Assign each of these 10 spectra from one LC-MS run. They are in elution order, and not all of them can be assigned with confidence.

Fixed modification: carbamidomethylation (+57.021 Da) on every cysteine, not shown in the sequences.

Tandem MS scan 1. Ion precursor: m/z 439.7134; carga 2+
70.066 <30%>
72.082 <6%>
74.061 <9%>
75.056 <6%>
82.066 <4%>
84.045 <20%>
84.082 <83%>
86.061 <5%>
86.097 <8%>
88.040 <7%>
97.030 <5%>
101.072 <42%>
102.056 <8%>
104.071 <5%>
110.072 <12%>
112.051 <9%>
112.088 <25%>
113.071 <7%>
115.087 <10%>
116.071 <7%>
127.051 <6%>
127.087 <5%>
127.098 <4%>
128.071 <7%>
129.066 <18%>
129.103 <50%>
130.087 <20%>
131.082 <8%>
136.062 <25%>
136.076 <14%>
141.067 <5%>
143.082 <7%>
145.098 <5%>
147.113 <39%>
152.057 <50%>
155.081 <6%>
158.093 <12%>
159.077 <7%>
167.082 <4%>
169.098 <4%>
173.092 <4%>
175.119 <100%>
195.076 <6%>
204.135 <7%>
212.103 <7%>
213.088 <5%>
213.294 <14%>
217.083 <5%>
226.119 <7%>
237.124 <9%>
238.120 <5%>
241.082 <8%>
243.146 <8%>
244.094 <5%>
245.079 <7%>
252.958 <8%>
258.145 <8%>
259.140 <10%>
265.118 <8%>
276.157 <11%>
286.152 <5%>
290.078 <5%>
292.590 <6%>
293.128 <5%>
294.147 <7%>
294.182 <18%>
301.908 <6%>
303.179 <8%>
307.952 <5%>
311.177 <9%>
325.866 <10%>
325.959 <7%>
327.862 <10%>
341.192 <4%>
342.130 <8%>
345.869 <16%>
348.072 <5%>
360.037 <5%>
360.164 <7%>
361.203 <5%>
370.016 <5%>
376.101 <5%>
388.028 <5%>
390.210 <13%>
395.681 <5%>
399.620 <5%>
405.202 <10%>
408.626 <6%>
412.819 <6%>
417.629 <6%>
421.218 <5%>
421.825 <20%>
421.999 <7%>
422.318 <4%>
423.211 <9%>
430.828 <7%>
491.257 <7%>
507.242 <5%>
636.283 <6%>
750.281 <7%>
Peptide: no peptide assigned

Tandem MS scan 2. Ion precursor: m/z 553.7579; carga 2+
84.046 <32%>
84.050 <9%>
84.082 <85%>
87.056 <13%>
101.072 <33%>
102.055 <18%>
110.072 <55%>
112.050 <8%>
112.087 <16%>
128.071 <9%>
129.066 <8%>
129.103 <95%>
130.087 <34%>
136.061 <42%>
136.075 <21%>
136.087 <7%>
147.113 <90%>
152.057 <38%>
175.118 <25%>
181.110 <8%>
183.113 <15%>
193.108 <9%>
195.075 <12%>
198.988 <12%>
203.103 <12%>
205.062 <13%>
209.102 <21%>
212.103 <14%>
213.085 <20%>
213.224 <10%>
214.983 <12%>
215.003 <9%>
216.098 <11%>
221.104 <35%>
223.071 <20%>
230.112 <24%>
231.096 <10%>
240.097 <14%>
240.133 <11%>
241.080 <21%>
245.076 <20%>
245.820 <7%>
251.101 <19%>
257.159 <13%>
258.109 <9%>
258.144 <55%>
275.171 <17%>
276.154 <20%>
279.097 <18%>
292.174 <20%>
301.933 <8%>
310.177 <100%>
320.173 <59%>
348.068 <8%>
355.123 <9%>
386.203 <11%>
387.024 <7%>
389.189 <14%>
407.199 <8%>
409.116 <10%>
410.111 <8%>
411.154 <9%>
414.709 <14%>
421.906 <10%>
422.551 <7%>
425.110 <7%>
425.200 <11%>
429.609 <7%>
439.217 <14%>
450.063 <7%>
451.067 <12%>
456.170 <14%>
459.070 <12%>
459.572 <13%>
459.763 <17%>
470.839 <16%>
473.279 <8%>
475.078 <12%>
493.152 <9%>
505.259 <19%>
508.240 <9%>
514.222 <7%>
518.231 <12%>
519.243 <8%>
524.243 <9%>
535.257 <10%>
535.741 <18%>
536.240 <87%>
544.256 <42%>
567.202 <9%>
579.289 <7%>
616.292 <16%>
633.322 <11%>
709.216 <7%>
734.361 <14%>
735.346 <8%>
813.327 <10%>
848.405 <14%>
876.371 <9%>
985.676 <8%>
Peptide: no confident match

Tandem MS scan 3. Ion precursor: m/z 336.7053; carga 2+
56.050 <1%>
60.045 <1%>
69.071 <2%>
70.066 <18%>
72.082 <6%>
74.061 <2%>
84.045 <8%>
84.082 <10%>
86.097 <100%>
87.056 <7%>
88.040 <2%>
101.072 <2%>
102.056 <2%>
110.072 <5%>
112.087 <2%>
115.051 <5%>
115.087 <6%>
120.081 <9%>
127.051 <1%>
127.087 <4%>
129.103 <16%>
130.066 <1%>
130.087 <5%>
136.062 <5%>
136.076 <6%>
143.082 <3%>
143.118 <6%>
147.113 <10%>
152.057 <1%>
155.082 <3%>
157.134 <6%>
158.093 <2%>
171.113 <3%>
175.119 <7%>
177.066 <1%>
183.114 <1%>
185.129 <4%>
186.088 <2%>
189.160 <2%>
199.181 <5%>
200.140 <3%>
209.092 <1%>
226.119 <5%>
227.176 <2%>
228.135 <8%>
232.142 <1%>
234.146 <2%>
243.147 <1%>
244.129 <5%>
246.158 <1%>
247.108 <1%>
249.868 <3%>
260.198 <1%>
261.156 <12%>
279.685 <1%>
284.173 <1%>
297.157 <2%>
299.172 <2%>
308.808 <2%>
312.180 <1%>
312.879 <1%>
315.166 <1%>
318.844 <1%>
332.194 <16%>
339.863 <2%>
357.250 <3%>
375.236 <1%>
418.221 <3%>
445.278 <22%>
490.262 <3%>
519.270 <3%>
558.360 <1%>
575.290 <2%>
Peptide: GGILANK (likely, 75%)
Matched peaks: y1 = 147.113, y2 = 261.156, y3 = 332.194, y4 = 445.278, y5 = 558.360, y5++ = 279.685, b2 = 115.051, b3 = 228.135, y1-H2O = 129.103, y1-NH3 = 130.087, y2-H2O = 243.147, y2-NH3 = 244.129, y3-NH3 = 315.166, a2 = 87.056, a3 = 200.140, GI-CO internal = 143.118, LA-CO internal = 157.134, AN-CO internal = 158.093, GI internal = 171.113, LA internal = 185.129, AN internal = 186.088, IL-CO internal = 199.181, IL internal = 227.176, LAN internal = 299.172, imm. K-NH3 = 84.082, imm. L/I = 86.097

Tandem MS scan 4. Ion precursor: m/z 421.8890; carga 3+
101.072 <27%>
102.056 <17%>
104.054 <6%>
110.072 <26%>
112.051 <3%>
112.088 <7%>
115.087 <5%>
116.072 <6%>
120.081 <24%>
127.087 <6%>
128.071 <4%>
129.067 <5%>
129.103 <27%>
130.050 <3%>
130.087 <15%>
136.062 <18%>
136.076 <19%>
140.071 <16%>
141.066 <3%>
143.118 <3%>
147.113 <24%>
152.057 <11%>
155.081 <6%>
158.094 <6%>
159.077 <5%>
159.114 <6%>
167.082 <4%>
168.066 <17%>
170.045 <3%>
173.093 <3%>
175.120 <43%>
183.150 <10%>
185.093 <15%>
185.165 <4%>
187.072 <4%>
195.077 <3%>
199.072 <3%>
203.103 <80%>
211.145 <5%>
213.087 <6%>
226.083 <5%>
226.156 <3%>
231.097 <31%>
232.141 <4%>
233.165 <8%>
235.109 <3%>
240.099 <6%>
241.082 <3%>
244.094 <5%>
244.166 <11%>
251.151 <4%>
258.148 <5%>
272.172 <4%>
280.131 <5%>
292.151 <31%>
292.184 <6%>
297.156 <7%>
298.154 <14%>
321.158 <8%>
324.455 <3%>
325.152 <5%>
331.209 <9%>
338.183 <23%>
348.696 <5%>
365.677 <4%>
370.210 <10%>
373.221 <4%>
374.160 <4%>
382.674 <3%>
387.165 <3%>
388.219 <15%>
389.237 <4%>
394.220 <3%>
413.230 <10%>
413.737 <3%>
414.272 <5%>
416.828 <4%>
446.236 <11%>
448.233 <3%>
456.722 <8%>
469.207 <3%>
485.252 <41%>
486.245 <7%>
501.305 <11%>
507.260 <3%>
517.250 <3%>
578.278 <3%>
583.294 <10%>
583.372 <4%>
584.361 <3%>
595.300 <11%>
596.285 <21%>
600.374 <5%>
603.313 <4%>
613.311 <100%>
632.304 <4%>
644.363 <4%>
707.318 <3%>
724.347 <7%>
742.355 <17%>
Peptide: not identified

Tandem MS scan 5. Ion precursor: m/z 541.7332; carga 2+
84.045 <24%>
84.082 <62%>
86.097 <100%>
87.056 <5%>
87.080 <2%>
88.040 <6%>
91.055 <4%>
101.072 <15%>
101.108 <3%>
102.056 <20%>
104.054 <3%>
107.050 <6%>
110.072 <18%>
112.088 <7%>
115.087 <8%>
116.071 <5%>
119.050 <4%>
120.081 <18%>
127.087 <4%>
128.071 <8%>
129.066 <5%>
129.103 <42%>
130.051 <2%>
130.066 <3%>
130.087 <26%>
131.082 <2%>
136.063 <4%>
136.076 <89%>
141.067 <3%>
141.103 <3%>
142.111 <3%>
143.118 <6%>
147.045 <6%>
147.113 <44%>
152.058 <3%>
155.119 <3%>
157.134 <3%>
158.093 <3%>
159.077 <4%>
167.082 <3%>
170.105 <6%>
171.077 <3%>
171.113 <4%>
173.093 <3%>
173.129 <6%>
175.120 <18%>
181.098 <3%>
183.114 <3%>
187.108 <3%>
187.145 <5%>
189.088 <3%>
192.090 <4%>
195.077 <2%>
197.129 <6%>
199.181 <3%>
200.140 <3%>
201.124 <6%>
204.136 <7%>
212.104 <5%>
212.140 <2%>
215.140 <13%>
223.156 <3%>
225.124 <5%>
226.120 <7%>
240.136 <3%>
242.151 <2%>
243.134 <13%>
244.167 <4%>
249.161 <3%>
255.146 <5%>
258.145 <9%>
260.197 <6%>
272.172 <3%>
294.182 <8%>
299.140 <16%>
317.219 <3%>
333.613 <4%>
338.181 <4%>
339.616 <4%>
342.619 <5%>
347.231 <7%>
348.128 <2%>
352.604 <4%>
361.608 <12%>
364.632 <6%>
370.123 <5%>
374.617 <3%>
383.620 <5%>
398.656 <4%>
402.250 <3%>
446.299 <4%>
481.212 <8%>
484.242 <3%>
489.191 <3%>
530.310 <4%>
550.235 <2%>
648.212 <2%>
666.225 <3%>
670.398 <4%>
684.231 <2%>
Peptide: no peptide assigned

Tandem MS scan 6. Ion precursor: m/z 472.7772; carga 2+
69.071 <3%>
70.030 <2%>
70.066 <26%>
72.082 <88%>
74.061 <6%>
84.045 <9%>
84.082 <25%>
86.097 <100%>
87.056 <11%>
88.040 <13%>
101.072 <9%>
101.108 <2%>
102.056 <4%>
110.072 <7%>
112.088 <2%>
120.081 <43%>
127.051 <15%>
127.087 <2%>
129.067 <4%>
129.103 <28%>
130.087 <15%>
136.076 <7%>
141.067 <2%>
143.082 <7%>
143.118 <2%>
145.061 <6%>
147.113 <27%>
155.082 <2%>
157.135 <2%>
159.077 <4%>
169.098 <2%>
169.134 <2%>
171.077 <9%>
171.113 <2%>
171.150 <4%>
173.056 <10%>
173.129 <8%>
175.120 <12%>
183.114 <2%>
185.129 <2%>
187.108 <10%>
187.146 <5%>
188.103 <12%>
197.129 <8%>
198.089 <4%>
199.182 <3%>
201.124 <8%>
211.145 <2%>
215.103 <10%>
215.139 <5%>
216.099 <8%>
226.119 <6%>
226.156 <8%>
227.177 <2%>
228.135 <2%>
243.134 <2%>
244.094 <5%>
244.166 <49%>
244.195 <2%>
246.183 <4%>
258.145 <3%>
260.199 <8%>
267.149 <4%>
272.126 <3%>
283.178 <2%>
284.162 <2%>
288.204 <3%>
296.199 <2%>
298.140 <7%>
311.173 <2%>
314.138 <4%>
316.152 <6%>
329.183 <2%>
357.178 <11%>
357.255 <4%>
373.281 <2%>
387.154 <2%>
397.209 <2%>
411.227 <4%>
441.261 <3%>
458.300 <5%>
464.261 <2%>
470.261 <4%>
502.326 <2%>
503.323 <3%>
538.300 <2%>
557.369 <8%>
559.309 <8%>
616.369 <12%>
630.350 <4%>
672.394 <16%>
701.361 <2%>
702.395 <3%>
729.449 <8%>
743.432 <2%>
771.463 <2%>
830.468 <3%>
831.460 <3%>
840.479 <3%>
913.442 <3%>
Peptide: NTINEIIK (likely, 80%)
Matched peaks: y1 = 147.113, y2 = 260.199, y3 = 373.281, y4 = 502.326, y5 = 616.369, y6 = 729.449, b2 = 216.099, b3 = 329.183, y1-H2O = 129.103, y1-NH3 = 130.087, b2-H2O = 198.089, b3-H2O = 311.173, a1 = 87.056, a2 = 188.103, precursor-NH3++ = 464.261, INE internal = 357.178, INEI internal = 470.261, imm. T = 74.061, imm. E-H2O = 84.045, imm. K-NH3 = 84.082, imm. L/I = 86.097, imm. K = 101.108, imm. E = 102.056

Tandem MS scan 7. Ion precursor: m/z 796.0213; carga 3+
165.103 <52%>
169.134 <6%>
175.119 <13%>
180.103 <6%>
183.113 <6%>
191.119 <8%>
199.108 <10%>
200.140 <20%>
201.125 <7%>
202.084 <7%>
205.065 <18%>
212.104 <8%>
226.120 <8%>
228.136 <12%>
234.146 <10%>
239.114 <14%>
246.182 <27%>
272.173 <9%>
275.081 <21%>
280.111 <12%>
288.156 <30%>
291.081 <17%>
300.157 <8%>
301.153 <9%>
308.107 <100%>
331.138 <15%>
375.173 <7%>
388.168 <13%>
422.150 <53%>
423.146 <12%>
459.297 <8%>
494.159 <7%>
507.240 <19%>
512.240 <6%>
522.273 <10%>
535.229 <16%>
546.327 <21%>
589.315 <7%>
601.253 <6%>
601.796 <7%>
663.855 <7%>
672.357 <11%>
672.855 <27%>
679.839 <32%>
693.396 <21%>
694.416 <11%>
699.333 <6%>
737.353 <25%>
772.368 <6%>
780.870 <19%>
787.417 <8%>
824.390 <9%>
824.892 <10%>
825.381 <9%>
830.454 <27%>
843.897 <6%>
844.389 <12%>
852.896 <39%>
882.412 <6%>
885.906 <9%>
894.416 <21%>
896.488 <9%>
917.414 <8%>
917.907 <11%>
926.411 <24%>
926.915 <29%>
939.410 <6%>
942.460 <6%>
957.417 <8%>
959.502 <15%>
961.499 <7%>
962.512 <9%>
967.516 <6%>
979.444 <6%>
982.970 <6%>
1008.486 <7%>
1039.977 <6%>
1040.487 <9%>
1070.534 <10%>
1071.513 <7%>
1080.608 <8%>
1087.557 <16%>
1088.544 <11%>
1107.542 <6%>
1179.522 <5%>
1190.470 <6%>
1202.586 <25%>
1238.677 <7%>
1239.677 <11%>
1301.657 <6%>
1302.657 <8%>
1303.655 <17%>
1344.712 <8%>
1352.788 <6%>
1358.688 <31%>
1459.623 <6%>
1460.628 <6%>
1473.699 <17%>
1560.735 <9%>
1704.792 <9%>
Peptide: no peptide assigned

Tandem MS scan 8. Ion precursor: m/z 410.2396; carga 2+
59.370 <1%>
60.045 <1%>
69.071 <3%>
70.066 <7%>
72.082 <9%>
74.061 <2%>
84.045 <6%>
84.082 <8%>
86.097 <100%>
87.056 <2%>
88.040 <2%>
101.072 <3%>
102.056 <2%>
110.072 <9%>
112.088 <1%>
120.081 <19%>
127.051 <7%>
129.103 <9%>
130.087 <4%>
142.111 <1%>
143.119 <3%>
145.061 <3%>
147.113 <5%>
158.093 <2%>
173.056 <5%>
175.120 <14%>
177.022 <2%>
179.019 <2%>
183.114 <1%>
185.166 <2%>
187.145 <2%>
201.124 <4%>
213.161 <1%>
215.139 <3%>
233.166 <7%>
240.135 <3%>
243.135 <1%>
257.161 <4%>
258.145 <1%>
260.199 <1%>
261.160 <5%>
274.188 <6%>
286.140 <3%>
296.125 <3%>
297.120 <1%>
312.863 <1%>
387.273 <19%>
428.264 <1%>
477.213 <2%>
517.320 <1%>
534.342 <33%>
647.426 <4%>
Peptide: GDIFLVR (likely, 80%)
Matched peaks: y1 = 175.120, y2 = 274.188, y3 = 387.273, y4 = 534.342, y5 = 647.426, b2 = 173.056, b3 = 286.140, y1-NH3 = 158.093, y2-NH3 = 257.161, y4-NH3 = 517.320, a2 = 145.061, a3 = 258.145, LV-CO internal = 185.166, LV internal = 213.161, IF-CO internal = 233.166, IF internal = 261.160, imm. V = 72.082, imm. L/I = 86.097, imm. D = 88.040, imm. R-NH3 = 112.088, imm. F = 120.081

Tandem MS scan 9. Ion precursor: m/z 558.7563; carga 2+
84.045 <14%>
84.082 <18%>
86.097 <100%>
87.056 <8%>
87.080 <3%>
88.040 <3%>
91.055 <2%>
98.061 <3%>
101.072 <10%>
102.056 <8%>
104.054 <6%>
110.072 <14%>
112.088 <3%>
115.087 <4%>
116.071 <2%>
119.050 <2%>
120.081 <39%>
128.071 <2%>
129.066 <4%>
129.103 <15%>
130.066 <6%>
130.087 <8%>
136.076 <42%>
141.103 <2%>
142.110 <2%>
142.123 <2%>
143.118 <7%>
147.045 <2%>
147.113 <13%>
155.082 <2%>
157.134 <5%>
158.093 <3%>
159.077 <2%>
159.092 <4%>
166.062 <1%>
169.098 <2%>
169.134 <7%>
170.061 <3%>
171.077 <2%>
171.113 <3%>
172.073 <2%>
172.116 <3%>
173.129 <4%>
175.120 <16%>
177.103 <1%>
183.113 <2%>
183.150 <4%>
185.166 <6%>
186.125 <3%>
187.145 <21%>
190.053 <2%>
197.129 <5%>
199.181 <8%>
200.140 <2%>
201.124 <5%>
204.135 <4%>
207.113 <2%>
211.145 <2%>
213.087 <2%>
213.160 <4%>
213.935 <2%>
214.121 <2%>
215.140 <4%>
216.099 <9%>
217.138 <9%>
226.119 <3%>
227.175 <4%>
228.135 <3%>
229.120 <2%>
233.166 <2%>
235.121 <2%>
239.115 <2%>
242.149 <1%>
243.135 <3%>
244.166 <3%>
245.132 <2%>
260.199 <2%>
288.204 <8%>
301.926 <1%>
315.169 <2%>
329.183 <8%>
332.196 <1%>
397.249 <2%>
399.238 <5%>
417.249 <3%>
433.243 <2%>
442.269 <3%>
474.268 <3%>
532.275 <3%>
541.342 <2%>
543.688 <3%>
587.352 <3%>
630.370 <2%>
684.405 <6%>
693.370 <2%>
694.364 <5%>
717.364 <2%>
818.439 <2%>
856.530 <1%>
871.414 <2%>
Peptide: unassigned

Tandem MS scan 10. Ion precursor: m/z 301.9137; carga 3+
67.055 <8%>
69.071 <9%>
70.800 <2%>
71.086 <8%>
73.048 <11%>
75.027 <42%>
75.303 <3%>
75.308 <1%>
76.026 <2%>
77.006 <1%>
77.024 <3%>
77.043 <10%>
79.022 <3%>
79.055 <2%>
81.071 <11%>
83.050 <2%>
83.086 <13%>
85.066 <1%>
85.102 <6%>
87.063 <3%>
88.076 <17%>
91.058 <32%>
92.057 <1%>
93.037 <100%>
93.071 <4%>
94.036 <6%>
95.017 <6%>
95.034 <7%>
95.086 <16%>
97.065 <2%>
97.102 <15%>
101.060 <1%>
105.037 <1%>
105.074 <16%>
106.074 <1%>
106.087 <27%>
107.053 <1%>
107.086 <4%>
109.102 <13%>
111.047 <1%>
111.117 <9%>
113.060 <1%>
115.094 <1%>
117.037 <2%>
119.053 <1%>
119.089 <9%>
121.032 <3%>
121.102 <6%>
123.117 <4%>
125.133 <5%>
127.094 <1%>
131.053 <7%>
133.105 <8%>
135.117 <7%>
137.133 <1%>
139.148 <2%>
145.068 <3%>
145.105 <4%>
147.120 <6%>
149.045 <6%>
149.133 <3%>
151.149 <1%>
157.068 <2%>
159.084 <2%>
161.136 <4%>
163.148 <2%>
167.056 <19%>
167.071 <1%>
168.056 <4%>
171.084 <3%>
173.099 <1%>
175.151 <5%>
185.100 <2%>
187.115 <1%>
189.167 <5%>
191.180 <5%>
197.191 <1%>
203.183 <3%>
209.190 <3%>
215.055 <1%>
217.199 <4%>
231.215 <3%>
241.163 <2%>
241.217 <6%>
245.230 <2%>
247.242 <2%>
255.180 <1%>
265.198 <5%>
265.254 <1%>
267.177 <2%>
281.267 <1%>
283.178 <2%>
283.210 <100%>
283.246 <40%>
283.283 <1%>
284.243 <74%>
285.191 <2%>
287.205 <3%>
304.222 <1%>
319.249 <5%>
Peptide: unidentified

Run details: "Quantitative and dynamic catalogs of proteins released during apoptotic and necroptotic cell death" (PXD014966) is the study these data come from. Species of origin: Homo sapiens. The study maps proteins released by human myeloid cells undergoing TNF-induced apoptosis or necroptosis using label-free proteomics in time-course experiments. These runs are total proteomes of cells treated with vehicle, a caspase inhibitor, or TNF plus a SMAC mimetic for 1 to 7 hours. Urea denaturation and sonication, DTT reduction, iodoacetamide alkylation, LysC/trypsin overnight digestion, C18 StageTip cleanup; label-free LC-MS/MS on Orbitrap instruments. Conditions of this sample: time: 3 h; method: label-free. The peptides come from proteins digested with trypsin. These are HCD spectra.